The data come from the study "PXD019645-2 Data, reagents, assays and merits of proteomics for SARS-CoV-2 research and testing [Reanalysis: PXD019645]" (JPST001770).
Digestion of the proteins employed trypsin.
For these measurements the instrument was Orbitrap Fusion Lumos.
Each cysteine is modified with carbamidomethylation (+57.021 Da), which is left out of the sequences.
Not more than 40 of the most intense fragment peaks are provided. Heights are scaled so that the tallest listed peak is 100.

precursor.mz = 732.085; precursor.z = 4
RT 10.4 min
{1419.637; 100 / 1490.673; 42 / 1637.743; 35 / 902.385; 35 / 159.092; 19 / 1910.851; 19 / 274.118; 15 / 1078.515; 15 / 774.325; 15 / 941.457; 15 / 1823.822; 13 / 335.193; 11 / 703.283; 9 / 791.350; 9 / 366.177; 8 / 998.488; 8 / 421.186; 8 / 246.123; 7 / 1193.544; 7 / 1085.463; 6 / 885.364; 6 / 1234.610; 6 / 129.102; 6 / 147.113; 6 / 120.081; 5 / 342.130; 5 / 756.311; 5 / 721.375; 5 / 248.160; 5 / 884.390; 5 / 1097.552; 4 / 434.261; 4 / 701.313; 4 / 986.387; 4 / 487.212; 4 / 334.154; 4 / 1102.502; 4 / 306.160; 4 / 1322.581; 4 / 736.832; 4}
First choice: NDKESEAQISWFAPEDHGYGTEVSTK
Chance of being right: 99%
Runners-up: -
Modifications: none
Formula: C127H185N33O47
Intensity explained: 86%
Bonds covered: 18 of 25
Neutral mass: 2924.311 Da
Residues the ladder does not order: N1-E4, S5-E6, G18-Y19, G20-E22
Marked peaks: 120.081 immonium F, 129.102 y1-H2O, 147.113 y1, 246.123 internal-SW-CO, 248.160 y2, 274.118 internal-SW, 306.160 internal-WF-CO, 334.154 internal-WF, 335.193 y3, 342.130 internal-PED, 421.186 internal-SWF, 434.261 y4, 487.212 b4, 701.313 y13-H2O²⁺, 703.283 b6, 721.375 y7, 736.832 y14-H2O²⁺, 756.311 b7-H2O, 774.325 b7, 885.364 b8-NH3, 902.385 b8, 941.457 y9, 1078.515 y10, 1102.502 b10, 1193.544 y11, 1322.581 y12, 1419.637 y13, 1490.673 y14, 1637.743 y15, 1823.822 y16, 1910.851 y17